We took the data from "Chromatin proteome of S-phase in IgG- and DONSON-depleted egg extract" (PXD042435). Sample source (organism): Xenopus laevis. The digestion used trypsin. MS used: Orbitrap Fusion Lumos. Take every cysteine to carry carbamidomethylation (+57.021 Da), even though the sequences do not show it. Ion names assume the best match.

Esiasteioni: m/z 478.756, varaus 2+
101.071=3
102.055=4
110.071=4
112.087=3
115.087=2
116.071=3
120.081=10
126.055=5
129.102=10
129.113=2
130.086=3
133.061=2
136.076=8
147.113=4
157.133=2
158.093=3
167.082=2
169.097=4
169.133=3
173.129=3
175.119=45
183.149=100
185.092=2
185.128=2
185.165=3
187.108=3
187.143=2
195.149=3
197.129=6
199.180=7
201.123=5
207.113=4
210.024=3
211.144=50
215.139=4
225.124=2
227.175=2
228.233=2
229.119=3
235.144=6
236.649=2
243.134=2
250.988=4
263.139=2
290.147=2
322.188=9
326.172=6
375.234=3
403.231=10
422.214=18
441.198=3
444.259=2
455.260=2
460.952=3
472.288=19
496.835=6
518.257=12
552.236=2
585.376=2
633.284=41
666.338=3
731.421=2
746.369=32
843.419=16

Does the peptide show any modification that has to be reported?
Modifications to report: none.

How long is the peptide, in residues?
Residues: 8.

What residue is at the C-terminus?
Arginine (R).

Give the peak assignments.
175.12 [y1 +R] | 290.15 [y2 +D] | 403.23 [y3 +L] | 518.26 [y4 +D] | 633.28 [y5 +D] | 746.37 [y6 +L] | 843.42 [y7 +P] | 422.21 [y7++] | 211.14 [b2 +LP] | 158.09 [y1-NH3] | 183.15 [a2] | 201.12 [int(LD-CO)] | 229.12 [int(LD)] | 326.17 [int(PLD)] | 441.20 [int(PLDD)] | 112.09 [Imm-R-NH3] | 129.11 [Imm-R]

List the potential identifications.
  LPLDDLDR (0.99)

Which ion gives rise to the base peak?
The identity of the m/z 183.149 peak is a2: the first 2 residues (LP), charge 1+, minus CO.

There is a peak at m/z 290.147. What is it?
That peak, m/z 290.147, is y2: the last 2 residues (DR), charge 1+.

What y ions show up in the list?
y1, y2, y3, y4, y5, y6 and y7.

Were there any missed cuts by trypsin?
Zero missed sites.